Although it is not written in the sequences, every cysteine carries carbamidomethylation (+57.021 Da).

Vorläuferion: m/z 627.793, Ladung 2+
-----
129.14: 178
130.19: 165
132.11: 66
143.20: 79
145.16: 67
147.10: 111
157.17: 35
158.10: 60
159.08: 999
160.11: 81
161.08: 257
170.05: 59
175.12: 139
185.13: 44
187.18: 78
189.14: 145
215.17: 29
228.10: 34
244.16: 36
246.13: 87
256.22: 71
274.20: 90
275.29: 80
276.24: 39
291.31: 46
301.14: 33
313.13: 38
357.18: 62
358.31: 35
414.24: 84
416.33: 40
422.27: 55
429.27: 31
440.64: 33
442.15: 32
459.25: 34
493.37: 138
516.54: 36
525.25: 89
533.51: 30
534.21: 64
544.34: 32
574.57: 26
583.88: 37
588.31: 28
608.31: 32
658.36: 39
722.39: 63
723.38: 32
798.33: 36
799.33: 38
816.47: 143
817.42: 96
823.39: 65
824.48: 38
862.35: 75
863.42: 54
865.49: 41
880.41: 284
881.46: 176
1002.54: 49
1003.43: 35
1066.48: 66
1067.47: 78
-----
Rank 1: TSWGTNDAM[Oxidation]KK
ID confidence: confident
Mods: oxidation on M9
Formula: C52H83N15O19S
Matched intensity: 57%
Bond coverage: 8 of 10
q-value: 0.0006
Neutral mass: 1253.571 Da
Order not shown by the fragments: T1-S2, M9-K10
Annotated peaks:
147.10,y1
422.27,y3
493.37,y4
608.31,y5
722.39,y6
823.39,y7
880.41,y8
1066.48,y9
189.14,b2
129.14,y1-H2O
862.35,y8-H2O
357.18,b3-H2O
414.24,b4-H2O
816.47,b8-NH3
161.08,a2
159.08,Imm-W
723.38,y6 isotope
817.42,b8-NH3 isotope
824.48,y7 isotope
881.46,y8 isotope

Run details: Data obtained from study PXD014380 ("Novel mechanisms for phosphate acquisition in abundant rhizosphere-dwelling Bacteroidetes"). Origin (species): Flavobacterium sp. 316. Experimental condition: strain: DSM2064 (UW101); treatment: phosphate deplete; dose: 50 µM KH2PO4; medium: Minimal A medium with glucose. The proteins underwent trypsin digestion. Acquisition instrument: Orbitrap Fusion ETD. Low-resolution MS/MS; allow 0.5 m/z on fragment masses.